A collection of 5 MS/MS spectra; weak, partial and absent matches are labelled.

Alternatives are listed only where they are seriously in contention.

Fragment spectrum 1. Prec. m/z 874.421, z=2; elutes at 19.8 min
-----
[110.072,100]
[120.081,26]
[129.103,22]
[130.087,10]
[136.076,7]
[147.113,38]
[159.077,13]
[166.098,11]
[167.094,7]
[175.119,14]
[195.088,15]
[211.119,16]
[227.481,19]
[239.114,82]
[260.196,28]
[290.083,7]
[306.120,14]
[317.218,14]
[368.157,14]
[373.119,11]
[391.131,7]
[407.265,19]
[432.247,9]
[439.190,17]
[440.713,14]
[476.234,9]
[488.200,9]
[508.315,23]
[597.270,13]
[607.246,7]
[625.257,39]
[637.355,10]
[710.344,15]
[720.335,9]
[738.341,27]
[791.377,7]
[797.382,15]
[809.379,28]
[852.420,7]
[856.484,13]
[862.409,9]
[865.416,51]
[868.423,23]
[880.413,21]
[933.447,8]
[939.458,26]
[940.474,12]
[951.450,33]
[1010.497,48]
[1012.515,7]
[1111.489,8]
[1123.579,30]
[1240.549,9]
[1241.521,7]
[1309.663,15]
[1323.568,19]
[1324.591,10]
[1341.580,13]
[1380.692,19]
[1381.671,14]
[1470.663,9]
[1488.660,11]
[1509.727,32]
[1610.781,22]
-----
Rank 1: HTEAE[Carbamidomethyl]IAAAC[Carbamidomethyl]ETFLK, 90%
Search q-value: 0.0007
Order not fixed by the main ion series: none
Fragment assignments: 147.11 y1; 260.20 y2; 407.27 y3; 508.32 y4; 637.36 y5; 797.38 y6; 868.42 y7; 939.46 y8; 1010.50 y9; 1123.58 y10; 1309.66 y11; 1380.69 y12; 1509.73 y13; 1610.78 y14; 239.11 b2; 368.16 b3; 439.19 b4; 625.26 b5; 738.34 b6; 809.38 b7; 880.41 b8; 440.71 b8++; 951.45 b9; 476.23 b9++; 1111.49 b10; 1240.55 b11; 1341.58 b12; 1488.66 b13; 129.10 y1-H2O; 130.09 y1-NH3; 607.25 b5-H2O; 720.34 b6-H2O; 791.38 b7-H2O; 862.41 b8-H2O; 933.45 b9-H2O; 1323.57 b12-H2O; 211.12 a2; 710.34 a6; 852.42 a8; 865.42 parent-H2O++; 290.08 int(C[Carbamidomethyl]E); 373.12 int(C[Carbamidomethyl]ET-H2O); 391.13 int(C[Carbamidomethyl]ET); 488.20 int(TEAE[Carbamidomethyl]); 110.07 immonium H; 120.08 immonium F

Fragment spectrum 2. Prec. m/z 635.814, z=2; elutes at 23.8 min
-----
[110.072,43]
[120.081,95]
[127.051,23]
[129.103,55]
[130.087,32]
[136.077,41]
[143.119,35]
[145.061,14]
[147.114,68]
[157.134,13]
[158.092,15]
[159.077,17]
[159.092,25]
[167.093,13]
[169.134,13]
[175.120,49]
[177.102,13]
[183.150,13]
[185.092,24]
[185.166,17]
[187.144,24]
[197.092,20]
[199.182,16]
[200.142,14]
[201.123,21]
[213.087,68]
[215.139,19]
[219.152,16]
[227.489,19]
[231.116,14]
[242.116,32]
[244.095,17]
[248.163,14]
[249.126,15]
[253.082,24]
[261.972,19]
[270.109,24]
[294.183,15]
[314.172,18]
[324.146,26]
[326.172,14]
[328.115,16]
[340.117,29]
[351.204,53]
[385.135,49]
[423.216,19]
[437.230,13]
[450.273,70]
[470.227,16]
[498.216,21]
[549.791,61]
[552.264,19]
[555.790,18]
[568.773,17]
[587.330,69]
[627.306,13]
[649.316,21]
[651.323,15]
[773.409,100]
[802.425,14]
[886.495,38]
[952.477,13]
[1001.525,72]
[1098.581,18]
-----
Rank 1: D[Carbamidomethyl]PDIWHVGFK, 60%; or [Carbamidomethyl]-DPDIWHVGFK, 30%
Fragment assignments, taking the likeliest candidate: 147.11 y1; 294.18 y2; 351.20 y3; 450.27 y4; 587.33 y5; 773.41 y6; 886.50 y7; 1001.53 y8; 1098.58 y9; 549.79 y9++; 270.11 b2; 385.14 b3; 498.22 b4; 129.10 y1-H2O; 130.09 y1-NH3; 145.06 a1; 242.12 a2; 470.23 a4; 627.31 parent-NH3++; 185.09 int(PD-CO); 213.09 int(PD); 324.15 int(WH); 326.17 int(PDI); 423.22 int(WHV); 437.23 int(IWH); 110.07 immonium H; 120.08 immonium F; 159.09 immonium W

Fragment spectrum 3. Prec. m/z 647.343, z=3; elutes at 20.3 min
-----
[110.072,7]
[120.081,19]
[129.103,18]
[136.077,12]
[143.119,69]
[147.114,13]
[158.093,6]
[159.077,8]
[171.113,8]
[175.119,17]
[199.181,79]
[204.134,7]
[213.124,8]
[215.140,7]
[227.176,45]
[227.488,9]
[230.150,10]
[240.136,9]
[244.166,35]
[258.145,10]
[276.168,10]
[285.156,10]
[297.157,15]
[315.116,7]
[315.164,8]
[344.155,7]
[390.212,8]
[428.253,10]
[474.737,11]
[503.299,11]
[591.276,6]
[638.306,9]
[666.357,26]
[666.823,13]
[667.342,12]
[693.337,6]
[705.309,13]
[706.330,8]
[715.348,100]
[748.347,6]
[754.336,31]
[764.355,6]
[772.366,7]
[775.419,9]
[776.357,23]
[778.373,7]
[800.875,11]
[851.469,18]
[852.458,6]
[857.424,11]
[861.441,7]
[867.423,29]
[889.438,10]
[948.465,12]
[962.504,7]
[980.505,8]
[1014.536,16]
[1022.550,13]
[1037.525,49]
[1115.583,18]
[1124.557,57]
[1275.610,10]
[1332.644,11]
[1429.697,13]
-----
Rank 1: ILIGNPGC[Carbamidomethyl]TYK[Carbamidomethyl]YLNTR, 90%
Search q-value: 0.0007
Order not fixed by the main ion series: none
Fragment assignments: 175.12 y1; 276.17 y2; 390.21 y3; 503.30 y4; 666.36 y5; 851.47 y6; 1014.54 y7; 1115.58 y8; 1275.61 y9; 638.31 y9++; 1332.64 y10; 666.82 y10++; 1429.70 y11; 715.35 y11++; 772.37 y12++; 800.88 y13++; 857.42 y14++; 227.18 b2; 158.09 y1-NH3; 706.33 y11-H2O++; 199.18 a2; 143.12 int(IG-CO); 171.11 int(IG); 285.16 int(IGN); 136.08 immonium Y

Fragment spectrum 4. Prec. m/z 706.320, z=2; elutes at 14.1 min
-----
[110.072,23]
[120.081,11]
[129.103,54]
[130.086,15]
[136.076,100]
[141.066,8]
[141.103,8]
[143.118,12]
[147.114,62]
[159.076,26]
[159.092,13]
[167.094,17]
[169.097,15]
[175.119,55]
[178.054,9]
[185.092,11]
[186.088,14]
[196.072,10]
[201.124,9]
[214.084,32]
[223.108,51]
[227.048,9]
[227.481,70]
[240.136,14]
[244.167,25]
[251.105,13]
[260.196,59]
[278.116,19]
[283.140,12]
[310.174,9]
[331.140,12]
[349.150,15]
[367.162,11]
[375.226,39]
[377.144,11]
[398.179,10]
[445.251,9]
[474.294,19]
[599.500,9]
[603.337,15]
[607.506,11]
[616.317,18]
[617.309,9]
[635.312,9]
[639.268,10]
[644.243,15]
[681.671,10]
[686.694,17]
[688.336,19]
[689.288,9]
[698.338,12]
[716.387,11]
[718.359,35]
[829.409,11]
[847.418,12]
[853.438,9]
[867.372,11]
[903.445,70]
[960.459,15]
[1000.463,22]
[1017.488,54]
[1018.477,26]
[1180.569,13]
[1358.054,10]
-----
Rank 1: GSSYNGQDEVDIK, 99%
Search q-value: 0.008
Order not fixed by the main ion series: G1-S3, G6-Q7
Fragment assignments: 147.11 y1; 260.20 y2; 375.23 y3; 474.29 y4; 603.34 y5; 718.36 y6; 903.45 y8; 1017.49 y9; 1180.57 y10; 129.10 y1-H2O; 130.09 y1-NH3; 1000.46 y9-NH3; 214.08 b3-H2O; 377.14 b4-H2O; 186.09 int(GQ); 223.11 int(SY-CO); 251.11 int(SY); 278.12 int(YN); 136.08 immonium Y

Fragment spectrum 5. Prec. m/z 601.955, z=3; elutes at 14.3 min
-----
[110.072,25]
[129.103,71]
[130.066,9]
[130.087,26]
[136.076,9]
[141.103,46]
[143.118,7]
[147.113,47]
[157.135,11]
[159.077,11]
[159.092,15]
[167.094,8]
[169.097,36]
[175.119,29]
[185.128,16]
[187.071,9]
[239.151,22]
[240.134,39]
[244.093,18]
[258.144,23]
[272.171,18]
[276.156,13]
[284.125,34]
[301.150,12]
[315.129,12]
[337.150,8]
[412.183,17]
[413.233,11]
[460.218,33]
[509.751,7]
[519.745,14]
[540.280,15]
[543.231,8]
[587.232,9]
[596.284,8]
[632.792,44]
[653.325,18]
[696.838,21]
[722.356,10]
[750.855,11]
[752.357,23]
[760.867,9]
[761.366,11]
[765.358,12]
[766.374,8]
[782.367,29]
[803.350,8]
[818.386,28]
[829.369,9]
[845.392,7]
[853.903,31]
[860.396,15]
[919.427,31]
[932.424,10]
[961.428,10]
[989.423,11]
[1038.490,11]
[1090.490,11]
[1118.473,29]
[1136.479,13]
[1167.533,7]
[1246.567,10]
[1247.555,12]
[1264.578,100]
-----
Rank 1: PADQKPEC[Carbamidomethyl]RPYWEK, 99%
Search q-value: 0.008
Order not fixed by the main ion series: C8-R9, P10-W12
Fragment assignments: 147.11 y1; 276.16 y2; 722.36 y5; 1038.49 y7; 519.75 y7++; 1167.53 y8; 1264.58 y9; 632.79 y9++; 696.84 y10++; 760.87 y11++; 818.39 y12++; 853.90 y13++; 169.10 b2; 284.13 b3; 412.18 b4; 540.28 b5; 766.37 b7; 829.37 b13++; 129.10 y1-H2O; 130.09 y1-NH3; 258.14 y2-H2O; 130.07 y2-NH3++; 1246.57 y9-H2O; 1247.56 y9-NH3; 752.36 y11-NH3++; 845.39 y13-NH3++; 141.10 a2; 596.28 parent-NH3+++; 159.08 int(AD-CO); 187.07 int(AD); 244.09 int(DQ); 315.13 int(ADQ); 543.23 int(PEC[Carbamidomethyl]R); 803.35 int(PEC[Carbamidomethyl]RPY); 136.08 immonium Y; 159.09 immonium W; 761.37 y11++ 13C

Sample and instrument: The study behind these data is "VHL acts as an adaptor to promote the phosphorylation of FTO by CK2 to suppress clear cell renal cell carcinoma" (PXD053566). The sample derives from Homo sapiens. The proteins underwent trypsin digestion. Fragmentation: HCD; instrument: Q Exactive HF.